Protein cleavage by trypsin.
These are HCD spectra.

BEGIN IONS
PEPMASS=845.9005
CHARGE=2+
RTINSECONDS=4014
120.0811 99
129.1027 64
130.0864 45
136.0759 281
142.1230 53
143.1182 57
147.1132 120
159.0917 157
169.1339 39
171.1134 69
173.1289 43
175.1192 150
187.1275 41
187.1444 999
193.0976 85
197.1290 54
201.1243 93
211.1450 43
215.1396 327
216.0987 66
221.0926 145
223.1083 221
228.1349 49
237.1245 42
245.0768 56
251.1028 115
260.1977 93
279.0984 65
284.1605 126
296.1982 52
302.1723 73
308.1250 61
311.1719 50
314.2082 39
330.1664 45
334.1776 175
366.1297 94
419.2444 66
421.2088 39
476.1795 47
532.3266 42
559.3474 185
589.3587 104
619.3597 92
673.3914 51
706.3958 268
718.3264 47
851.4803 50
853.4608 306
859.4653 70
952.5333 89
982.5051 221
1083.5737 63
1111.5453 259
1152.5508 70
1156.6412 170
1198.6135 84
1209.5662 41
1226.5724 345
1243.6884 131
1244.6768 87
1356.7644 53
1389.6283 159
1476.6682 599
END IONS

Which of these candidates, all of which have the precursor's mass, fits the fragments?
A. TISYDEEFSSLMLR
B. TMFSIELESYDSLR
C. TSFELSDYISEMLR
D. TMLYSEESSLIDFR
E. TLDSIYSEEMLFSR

Option A, TISYDEEFSSLMLR. How many b and y ions match? 13 for A, 2 for B, 2 for C, 1 for D and 4 for E.

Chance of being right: 0.90
Assigned peaks:
187.14: a2
1476.67: y12
1226.57: y10
215.14: b2
853.46: y7
136.08: imm. Y
706.40: y6
1111.55: y9
223.11: int. SY-28
982.51: y8
1389.63: y11
175.12: y1
284.16: b3-18
251.10: int. SY
120.08: imm. F
366.13: int. SYD
201.12: int. IS
619.36: y5
302.17: b3
419.24: y3
279.10: int. YD
245.08: int. DE
197.13: b2-18
173.13: int. IS-28
532.33: y4